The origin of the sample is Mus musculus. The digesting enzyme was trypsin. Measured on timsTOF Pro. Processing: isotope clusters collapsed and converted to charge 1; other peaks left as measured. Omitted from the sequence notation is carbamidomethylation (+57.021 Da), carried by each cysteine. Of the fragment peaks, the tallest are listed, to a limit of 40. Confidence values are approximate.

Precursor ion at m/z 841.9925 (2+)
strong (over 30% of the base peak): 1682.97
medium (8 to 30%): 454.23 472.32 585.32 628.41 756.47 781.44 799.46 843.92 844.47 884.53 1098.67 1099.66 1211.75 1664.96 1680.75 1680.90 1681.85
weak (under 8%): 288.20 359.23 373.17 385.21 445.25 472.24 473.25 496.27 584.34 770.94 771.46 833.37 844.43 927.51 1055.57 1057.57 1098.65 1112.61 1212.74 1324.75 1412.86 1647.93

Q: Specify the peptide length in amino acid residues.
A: Length: 15 residues.

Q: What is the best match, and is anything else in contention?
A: AAETVLK[hydroxyisobutyryl]QQGVLALR [strong, 90%]

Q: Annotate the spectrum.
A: y2 at 288.20, y3 at 359.23, y4 at 472.32, y6 at 628.41, y7 at 756.47, y8 at 884.53, y9 at 1098.67, y10 at 1211.75, y13 2+ at 770.94, b4 at 373.17, b5 at 472.24, b6 at 585.32, b7 at 799.46, b8 at 927.51, b9 at 1055.57, b10 at 1112.61, b12 at 1324.75, b5-H2O at 454.23, b7-H2O at 781.44, a7 at 771.46, precursor at 1682.97, internal-LK[hydroxyisobutyryl]QQ at 584.34

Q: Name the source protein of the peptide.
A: Methionine--tRNA ligase, cytoplasmic (Mars1, Q68FL6), residues 185 to 199.

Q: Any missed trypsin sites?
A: None present.

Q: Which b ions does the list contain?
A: b4, b5, b6, b7, b8, b9, b10 and b12.

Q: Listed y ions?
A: y2, y3, y4, y6, y7, y8, y9, y10 and y13.